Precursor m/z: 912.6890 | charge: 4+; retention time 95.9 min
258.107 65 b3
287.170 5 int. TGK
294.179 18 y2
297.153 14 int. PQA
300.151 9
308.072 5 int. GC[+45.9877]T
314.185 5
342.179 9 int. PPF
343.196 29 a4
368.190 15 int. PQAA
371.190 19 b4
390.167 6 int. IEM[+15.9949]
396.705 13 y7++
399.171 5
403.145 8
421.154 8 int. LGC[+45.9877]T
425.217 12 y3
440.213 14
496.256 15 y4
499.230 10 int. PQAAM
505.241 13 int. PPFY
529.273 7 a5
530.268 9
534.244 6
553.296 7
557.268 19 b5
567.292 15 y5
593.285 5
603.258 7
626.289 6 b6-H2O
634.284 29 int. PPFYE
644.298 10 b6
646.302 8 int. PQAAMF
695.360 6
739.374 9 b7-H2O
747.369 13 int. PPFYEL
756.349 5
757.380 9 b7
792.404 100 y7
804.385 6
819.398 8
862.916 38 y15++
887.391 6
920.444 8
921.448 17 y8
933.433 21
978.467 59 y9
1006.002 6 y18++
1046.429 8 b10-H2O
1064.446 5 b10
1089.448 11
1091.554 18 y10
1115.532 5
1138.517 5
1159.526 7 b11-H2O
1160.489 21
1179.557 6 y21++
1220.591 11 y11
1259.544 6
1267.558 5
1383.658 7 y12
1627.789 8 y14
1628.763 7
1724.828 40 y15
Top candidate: AADIWSLGC[+45.9877]TIIEM[+15.9949]ATGKPPFYELGEPQAAMFK, 90%
From protein: mitogen-activated protein kinase kinase kinase (MAP3K5, A0A8C0M897); Protein positions: 853-885; Taxon: Canis lupus; Measured neutral mass: 3646.727 Da

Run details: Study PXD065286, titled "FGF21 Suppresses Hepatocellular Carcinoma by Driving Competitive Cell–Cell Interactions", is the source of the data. The origin of the sample is Canis lupus familiaris. Sample conditions: strain: MDCK; material: cells; genotype: FLAG-tagged ASK1 stable expression with tetracycline-inducible Scrib shRNA; extract: biotin switch, anti-FLAG immunoprecipitation of ASK1, trypsin digest. The digestion used trypsin. Tandem mass spectra were obtained on Q Exactive.